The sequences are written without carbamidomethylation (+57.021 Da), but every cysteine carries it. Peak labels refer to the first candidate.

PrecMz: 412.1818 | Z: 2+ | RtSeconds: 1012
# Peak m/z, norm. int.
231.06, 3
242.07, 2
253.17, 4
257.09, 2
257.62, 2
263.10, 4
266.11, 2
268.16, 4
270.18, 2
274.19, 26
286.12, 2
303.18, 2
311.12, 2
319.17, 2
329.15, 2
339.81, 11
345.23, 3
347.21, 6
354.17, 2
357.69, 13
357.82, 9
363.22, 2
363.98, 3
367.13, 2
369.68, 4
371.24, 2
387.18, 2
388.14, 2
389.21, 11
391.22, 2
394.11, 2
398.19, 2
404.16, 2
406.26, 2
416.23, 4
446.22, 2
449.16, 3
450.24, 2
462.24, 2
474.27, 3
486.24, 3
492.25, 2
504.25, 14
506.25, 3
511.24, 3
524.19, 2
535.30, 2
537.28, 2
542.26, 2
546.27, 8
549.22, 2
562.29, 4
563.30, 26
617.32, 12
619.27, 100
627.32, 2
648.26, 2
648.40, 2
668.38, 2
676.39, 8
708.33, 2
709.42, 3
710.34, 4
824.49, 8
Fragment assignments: y5 619.27 | y2 274.19 | y4 504.25 | y3 389.21 | internal FD 263.10 | y4-H2O 486.24 | internal DD 231.06
Top hit: GFDDDVR
Confidence in the match: 98%
Next best: none found
Modifications: none
Formula: C34H50N10O14
Matched intensity: 43%
Bond coverage: 4 of 6
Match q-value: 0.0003
Source protein: Glutathione reductase (CCNA_02387, A0A0H3C9N8)
Location: 212-218
Measured neutral mass: 822.349 Da

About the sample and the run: Organism: Caulobacter vibrioides NA1000. The sample: strain: NA1000; medium: PYE. Proteins were digested with trypsin. The instrument was timsTOF Pro.